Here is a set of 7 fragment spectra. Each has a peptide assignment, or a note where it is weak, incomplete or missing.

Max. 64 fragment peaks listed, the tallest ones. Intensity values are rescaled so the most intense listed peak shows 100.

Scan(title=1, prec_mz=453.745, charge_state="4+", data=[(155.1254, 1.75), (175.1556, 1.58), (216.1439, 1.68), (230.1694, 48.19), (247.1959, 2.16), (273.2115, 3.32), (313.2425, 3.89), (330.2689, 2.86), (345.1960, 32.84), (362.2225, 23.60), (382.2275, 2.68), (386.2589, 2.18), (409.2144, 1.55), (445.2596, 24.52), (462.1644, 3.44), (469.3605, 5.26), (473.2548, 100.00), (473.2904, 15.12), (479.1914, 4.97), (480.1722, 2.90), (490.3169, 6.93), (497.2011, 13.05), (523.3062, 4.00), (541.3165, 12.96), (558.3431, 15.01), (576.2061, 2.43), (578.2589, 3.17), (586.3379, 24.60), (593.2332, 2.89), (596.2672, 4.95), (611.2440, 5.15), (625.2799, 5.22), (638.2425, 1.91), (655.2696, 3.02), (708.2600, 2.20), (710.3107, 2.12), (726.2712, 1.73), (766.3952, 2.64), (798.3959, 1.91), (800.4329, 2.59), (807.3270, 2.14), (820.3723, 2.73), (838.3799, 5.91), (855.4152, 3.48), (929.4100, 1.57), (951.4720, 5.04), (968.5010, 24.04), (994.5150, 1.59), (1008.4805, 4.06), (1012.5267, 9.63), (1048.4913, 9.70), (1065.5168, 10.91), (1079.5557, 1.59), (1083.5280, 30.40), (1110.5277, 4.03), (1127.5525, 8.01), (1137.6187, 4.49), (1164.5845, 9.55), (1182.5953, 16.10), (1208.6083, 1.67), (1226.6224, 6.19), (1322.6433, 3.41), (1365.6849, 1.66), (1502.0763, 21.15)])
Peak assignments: 490.32 is y2 +NK(tmt), 1127.55 is y8, 1226.62 is y9 +V, 345.20 is b1 +(tmt)-D, 473.25 is b2 +Q, 586.34 is b3 +I, 838.38 is b5 +VD(ca), 951.47 is b6 +L, 1208.61 is b9 +TVG, 1322.64 is b10 +N, 473.29 is y2-NH3, 1110.53 is y8-NH3, 820.37 is b5-H2O, 445.26 is a2, 558.34 is a3, 230.17 is cleaved tag
Leading candidate: (tmt)-DQIVDLTVGNNK(tmt) + a calcium ion in place of two protons (+37.947 Da) (site open) 90%

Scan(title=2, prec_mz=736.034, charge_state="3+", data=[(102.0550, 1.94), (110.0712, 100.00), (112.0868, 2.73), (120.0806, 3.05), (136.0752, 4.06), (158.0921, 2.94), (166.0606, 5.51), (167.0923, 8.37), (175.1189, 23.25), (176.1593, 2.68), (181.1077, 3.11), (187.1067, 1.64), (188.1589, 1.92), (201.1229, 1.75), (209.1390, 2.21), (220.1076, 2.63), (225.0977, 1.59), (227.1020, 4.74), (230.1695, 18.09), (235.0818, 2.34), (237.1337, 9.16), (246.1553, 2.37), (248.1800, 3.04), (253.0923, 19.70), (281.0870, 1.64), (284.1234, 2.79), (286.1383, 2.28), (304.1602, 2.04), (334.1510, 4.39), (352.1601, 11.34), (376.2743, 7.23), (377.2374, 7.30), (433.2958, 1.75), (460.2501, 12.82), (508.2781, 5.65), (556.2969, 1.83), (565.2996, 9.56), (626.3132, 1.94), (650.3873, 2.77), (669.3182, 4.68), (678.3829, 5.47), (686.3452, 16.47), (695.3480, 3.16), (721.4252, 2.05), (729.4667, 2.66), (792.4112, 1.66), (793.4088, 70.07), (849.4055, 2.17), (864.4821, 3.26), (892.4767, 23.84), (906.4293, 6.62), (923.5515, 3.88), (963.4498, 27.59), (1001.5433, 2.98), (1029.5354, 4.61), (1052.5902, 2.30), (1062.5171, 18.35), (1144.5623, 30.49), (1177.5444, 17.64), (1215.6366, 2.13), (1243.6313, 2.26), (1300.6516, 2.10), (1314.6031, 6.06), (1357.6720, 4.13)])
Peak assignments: 175.12 is y1 +R, 304.16 is y2 +E, 460.25 is y4 +GV, 686.35 is y6 +PE, 849.41 is y7 +Y, 906.43 is y8 +G, 963.45 is y9 +G, 1062.52 is y10 +V, 1177.54 is y11 +D, 1314.60 is y12 +H, 377.24 is b1 +(tmt)-F, 508.28 is b2 +M, 565.30 is b3 +G, 678.38 is b4 +I, 793.41 is b5 +D, 892.48 is b6 +V, 1029.54 is b7 +H, 1144.56 is b8 +D, 1243.63 is b9 +V, 1300.65 is b10 +G, 1357.67 is b11 +G, 158.09 is y1-NH3, 669.32 is y6-NH3, 650.39 is a4, 864.48 is a6, 1001.54 is a7, 1215.64 is a9, 209.14 is VH-CO internal, 225.10 is HD-CO internal, 227.10 is PE internal, 237.13 is VH internal, 253.09 is HD internal, 284.12 is PEG internal, 286.14 is GID internal, 352.16 is DVH internal, 102.06 is imm E, 110.07 is imm H, 112.09 is imm R-NH3, 120.08 is imm F, 136.08 is imm Y, 230.17 is cleaved tag
Leading candidate: (tmt)-FMGIDVHDVGGYPEGVER 99%

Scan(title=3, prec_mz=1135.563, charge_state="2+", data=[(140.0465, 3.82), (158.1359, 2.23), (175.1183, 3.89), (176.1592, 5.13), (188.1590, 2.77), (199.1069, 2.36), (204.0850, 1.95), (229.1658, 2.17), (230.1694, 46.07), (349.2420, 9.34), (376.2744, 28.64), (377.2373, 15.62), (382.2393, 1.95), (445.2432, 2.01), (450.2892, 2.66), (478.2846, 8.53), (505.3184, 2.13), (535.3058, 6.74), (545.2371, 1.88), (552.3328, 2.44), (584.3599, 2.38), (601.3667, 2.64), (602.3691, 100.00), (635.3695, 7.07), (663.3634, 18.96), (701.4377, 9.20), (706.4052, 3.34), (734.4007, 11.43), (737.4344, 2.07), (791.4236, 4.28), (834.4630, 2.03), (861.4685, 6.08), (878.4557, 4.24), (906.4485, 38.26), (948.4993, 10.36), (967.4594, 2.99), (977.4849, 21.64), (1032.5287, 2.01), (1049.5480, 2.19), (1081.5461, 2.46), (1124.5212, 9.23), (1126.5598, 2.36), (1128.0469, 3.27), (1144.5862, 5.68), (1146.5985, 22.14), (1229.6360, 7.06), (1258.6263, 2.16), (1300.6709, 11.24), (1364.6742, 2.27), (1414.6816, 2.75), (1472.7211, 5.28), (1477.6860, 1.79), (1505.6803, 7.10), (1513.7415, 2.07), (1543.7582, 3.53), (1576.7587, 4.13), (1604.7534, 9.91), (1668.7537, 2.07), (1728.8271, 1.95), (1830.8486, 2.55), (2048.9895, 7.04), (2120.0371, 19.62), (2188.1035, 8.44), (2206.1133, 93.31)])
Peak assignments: 376.27 is y1 +K(tmt), 505.32 is y2 +E, 602.37 is y3 +P, 701.44 is y4 +V, 861.47 is y5 +C(cam), 948.50 is y6 +S, 1049.55 is y7 +T, 1146.60 is y8 +P, 1364.67 is y10 +AM(ox), 377.24 is b1 +(tmt)-F, 478.28 is b2 +T, 535.31 is b3 +G, 663.36 is b4 +Q, 734.40 is b5 +A, 791.42 is b6 +G, 906.45 is b7 +N(deam), 977.48 is b8 +A, 1124.52 is b9 +M(ox), 1668.75 is b14, 584.36 is y3-H2O, 1032.53 is y7-NH3, 1229.64 is y9-CH4SO, 1300.67 is y10-CH4SO, 1472.72 is y12-CH4SO, 1543.76 is y13-CH4SO, 1728.83 is y15-CH4SO, 1258.63 is b11-CH4SO, 1505.68 is b13-CH4SO, 1604.75 is b14-CH4SO, 1830.85 is b16-CH4SO, 349.24 is a1, 450.29 is a2, 635.37 is a4, 706.41 is a5, 878.46 is a7, 1126.56 is p-H2O(2+), 199.11 is PT internal, 545.24 is PTSC(cam)V internal, 230.17 is cleaved tag
Leading candidate: (tmt)-FTGQAGN(deam)AM(ox)PTSC(cam)VPEK(tmt) 99%

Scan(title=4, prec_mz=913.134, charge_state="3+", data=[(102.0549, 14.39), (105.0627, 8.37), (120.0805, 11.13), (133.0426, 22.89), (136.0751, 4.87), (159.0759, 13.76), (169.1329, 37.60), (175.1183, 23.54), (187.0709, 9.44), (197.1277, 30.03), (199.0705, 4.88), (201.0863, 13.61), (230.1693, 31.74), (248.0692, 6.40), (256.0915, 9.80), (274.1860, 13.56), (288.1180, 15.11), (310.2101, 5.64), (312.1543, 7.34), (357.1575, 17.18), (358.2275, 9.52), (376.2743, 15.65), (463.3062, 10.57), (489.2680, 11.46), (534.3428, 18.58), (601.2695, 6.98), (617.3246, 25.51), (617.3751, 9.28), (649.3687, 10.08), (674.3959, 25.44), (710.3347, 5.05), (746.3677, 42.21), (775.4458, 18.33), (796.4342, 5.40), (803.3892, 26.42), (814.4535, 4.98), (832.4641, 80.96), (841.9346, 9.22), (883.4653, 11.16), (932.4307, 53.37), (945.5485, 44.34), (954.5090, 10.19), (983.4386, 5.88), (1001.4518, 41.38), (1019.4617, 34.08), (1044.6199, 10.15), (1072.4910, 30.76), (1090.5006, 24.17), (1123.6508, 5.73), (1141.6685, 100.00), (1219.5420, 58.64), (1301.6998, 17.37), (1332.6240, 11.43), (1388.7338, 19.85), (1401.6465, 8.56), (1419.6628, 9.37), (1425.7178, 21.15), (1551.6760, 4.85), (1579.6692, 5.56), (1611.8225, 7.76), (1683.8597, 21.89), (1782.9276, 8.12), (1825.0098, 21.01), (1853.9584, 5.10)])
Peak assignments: 175.12 is y1 +R, 274.19 is y2 +V, 617.38 is y5 +PFV, 674.40 is y6 +G, 775.45 is y7 +T, 832.46 is y8 +G, 945.55 is y9 +L, 1044.62 is y10 +V, 358.23 is b1 +(tmt)-Q, 489.27 is b2 +M, 617.32 is b3 +Q, 746.37 is b4 +E, 803.39 is b5 +G, 932.43 is b6 +E, 1019.46 is b7 +S, 1090.50 is b8 +A, 1219.54 is b9 +E, 1332.62 is b10 +L, 1419.66 is b11 +S, 814.45 is y8-H2O, 1001.45 is b7-H2O, 1072.49 is b8-H2O, 1401.65 is b11-H2O, 159.08 is SA internal, 187.07 is EG internal, 201.09 is AE internal, 248.07 is SC(cam) internal, 288.12 is ESA internal, 102.05 is imm E, 120.08 is imm F, 133.04 is imm C(cam), 230.17 is cleaved tag
Leading candidate: (tmt)-QMQEGESAELSC(cam)P(ox)VLGTGPFVVR isolated at M+1 90%

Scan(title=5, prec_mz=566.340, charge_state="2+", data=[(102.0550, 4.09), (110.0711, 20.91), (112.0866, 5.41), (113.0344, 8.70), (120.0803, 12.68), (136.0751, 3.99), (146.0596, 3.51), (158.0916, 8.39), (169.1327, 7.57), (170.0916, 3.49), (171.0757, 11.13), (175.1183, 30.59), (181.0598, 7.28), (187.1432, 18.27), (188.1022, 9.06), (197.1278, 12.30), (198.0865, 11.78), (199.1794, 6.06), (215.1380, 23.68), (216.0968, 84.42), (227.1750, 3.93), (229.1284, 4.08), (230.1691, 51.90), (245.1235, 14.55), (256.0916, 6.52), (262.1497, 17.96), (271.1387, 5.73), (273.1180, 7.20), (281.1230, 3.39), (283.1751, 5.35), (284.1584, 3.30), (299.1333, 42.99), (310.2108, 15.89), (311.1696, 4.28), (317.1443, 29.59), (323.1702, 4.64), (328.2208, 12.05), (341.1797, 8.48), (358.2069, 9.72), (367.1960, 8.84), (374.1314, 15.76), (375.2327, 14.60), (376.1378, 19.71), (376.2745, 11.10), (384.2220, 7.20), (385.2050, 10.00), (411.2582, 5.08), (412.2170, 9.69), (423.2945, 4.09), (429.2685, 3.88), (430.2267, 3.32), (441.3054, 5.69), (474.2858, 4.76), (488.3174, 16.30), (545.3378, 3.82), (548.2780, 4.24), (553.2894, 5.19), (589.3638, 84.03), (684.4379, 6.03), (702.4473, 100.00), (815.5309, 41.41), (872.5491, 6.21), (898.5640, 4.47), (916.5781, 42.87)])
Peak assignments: 175.12 is y1 +R, 262.15 is y2 +S, 375.23 is y3 +I, 488.32 is y4 +L, 589.36 is y5 +T, 702.45 is y6 +I, 815.53 is y7 +L, 916.58 is y8 +T, 216.10 is b2 +TN, 317.14 is b3 +T, 430.23 is b4 +L, 158.09 is y1-NH3, 245.12 is y2-NH3, 358.21 is y3-NH3, 684.44 is y6-H2O, 898.56 is y8-H2O, 198.09 is b2-H2O, 299.13 is b3-H2O, 412.22 is b4-H2O, 188.10 is a2, 187.14 is TL-CO internal, 197.13 is TL-H2O internal, 199.18 is LI-CO internal, 215.14 is TL internal, 227.18 is LI internal, 310.21 is TLI-H2O internal, 328.22 is TLI internal, 429.27 is TLIT internal, 441.31 is LITL internal, 112.09 is imm R-NH3
Leading candidate: TNTLITLISR 99%

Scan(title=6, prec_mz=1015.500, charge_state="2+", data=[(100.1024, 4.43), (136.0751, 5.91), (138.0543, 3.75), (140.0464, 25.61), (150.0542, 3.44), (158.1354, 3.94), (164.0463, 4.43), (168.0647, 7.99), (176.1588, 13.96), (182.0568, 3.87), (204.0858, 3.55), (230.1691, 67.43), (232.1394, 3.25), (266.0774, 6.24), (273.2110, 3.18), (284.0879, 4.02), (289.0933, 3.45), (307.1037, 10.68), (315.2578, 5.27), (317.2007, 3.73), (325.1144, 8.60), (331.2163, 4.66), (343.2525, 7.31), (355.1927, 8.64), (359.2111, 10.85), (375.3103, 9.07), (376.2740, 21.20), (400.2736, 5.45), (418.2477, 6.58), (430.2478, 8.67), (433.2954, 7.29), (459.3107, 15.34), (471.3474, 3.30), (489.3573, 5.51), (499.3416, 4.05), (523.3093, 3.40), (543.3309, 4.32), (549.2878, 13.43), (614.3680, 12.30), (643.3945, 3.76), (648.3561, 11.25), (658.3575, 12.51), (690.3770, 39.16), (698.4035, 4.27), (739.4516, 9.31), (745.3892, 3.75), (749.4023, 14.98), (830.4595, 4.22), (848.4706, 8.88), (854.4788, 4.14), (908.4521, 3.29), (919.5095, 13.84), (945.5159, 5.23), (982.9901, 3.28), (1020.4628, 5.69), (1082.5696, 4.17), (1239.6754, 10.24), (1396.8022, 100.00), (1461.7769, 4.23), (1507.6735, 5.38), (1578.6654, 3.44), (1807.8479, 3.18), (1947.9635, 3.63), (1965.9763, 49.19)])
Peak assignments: 376.27 is y1 +K(tmt), 523.31 is y2 +M(ox), 343.25 is b1 +(tmt)-L, 400.27 is b2 +G, 499.34 is b3 +V, 614.37 is b4 +D, 1020.46 is b7 +C(cam)MD, 459.31 is y2-CH4SO, 945.52 is y7-CH4SO, 315.26 is a1, 471.35 is a3, 982.99 is p-CH4SO(2+), 230.17 is cleaved tag
Leading candidate: (tmt)-LGVDC(cam)MDSGINDM(ox)K(tmt) isolated at M+1 65%

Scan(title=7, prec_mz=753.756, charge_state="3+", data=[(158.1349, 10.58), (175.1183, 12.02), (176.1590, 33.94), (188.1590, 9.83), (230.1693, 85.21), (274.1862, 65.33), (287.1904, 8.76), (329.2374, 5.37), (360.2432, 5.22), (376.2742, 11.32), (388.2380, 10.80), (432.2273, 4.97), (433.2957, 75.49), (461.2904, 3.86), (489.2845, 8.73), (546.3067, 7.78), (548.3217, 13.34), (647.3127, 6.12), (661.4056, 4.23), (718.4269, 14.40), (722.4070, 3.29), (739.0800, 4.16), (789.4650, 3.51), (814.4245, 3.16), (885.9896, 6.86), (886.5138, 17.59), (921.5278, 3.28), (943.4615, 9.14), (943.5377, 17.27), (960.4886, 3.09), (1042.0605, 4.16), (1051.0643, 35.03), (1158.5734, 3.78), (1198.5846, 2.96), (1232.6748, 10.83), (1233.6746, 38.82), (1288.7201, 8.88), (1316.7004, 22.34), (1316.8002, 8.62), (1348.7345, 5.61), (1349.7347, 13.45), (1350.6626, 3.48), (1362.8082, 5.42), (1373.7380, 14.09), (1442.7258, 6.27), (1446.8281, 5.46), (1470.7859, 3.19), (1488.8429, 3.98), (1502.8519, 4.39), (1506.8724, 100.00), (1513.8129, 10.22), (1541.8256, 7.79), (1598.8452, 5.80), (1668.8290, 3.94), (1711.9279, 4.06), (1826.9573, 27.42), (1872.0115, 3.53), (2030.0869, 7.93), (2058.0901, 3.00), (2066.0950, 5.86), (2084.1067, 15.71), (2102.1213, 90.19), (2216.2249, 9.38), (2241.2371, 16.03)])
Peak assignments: nothing assigned
Leading candidate: no peptide assigned

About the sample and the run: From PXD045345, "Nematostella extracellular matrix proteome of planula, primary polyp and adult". Sample: Nematostella vectensis. The digesting enzyme was trypsin. Instrument used: Q Exactive.